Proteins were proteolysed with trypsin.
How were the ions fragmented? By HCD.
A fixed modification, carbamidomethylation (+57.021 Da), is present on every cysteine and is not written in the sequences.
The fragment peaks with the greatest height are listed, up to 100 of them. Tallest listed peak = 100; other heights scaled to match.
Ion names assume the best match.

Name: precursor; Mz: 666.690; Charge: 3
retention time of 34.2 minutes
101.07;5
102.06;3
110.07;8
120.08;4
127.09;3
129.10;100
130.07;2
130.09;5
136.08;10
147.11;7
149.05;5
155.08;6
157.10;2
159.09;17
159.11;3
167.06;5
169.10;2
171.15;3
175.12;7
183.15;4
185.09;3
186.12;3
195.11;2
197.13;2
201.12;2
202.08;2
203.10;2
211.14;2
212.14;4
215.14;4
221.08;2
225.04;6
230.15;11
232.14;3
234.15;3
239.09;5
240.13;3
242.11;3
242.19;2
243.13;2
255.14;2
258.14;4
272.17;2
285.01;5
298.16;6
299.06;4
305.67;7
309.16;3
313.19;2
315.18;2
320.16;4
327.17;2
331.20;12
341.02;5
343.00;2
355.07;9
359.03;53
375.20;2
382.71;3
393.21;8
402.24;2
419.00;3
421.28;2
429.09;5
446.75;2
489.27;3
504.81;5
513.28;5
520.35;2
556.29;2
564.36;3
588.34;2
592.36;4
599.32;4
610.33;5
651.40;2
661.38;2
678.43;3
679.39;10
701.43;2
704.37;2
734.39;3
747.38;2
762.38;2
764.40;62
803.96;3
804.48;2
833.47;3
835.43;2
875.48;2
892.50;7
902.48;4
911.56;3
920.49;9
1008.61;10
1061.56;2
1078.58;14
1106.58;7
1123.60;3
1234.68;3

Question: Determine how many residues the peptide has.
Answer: Peptide length = 20 residues.

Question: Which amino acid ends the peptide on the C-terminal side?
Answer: Arginine (R)

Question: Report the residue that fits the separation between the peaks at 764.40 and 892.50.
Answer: The interval measures 128.10 and matches lysine (K), residue mass 128.09.

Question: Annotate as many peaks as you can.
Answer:
  175.12 y1
  272.17 y2
  513.28 y5
  610.33 y6
  305.67 y6(2+)
  764.40 y8
  382.71 y8(2+)
  892.50 y9
  446.75 y9(2+)
  1078.58 y10
  592.36 b6
  679.39 b7
  833.47 b9
  920.49 b10
  1106.58 b11
  1234.68 b12
  255.14 y2-NH3
  747.38 y8-NH3
  1061.56 y10-NH3
  661.38 b7-H2O
  902.48 b10-H2O
  564.36 a6
  240.13 internal APA
  242.11 internal SPG
  258.14 internal AVS
  309.16 internal GPPG
  556.29 internal PGSWK
  159.09 immonium W

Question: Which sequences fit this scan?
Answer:
* RPAPAVSPGSWKPGPPGSPR | 0.90
Likely interfering peptide: TKYPTQSGKPPLLVSAPSK, 3+, precursor 667.05. Ions: y1 147.11, b2 230.15, y2 234.15, y3 331.20, b3 393.21, y4 402.24, y5 489.27, y9 911.56, y10 1008.61